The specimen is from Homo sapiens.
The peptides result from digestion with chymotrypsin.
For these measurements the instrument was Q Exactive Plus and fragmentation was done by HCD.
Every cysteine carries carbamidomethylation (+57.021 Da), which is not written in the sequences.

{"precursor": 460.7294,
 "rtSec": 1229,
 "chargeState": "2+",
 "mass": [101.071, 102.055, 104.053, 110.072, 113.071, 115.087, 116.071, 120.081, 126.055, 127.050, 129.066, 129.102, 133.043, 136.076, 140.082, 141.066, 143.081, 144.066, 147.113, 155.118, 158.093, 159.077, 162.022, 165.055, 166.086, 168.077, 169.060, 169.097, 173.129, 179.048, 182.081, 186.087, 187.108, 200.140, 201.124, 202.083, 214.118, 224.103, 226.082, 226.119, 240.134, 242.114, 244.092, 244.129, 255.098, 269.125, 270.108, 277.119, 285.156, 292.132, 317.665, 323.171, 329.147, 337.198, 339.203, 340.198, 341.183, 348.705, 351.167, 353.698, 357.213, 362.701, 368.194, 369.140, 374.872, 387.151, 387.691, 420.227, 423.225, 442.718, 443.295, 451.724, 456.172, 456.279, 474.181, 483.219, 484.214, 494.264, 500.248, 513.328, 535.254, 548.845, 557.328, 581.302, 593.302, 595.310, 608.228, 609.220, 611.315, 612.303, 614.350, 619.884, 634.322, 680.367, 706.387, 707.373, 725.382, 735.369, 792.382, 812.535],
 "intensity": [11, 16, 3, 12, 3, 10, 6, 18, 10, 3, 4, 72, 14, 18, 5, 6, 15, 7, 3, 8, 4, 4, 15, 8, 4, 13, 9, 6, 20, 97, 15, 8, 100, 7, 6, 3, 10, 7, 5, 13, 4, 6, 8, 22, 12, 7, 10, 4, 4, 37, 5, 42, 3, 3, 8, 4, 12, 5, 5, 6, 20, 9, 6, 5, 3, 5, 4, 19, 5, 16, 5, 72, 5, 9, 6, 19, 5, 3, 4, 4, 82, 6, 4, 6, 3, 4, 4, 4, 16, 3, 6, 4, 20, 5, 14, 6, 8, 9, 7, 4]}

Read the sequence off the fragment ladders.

Precursor: m/z 460.7294; charge: 2+; neutral mass: 919.444 Da.

Reading the y ions from the C-terminus, with water plus a proton (19.018) as the start:
y1 179.048: +160.030 = C(+57.02)
y2 292.132: +113.084 = L/I
y3 420.227: +128.095 = K
y4 535.254: +115.027 = D
y5 634.322: +99.068 = V
y6 735.369: +101.047 = T
What remains between the final y ion and the whole peptide (MH+)? 185.08 = tentatively A + N, or G + Q, order unknown

That gives (185.08 Da)TVDKLC; these steps do not settle the rest. Leu and Ile weigh the same, so both are written L.

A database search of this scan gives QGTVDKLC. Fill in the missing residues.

185.08 = QG (calculated 185.080)
Calculated mass 919.443 Da; observed 919.444 Da.

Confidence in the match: confident
Matched peaks:
101.071,a1
133.043,immonium C(cam)
158.093,a2
168.077,b2-H2O
169.060,b2-NH3
179.048,y1
186.087,b2
269.125,b3-H2O
270.108,b3-NH3
292.132,y2
317.665,y5^2
357.213,internal-DKL
362.701,b7-H2O^2
387.691,y7-H2O^2
420.227,y3
451.724,precursor-H2O^2
456.279,internal-VDKL
483.219,b5-H2O
535.254,y4
611.315,b6-H2O
612.303,b6-NH3
634.322,y5
725.382,b7-NH3
735.369,y6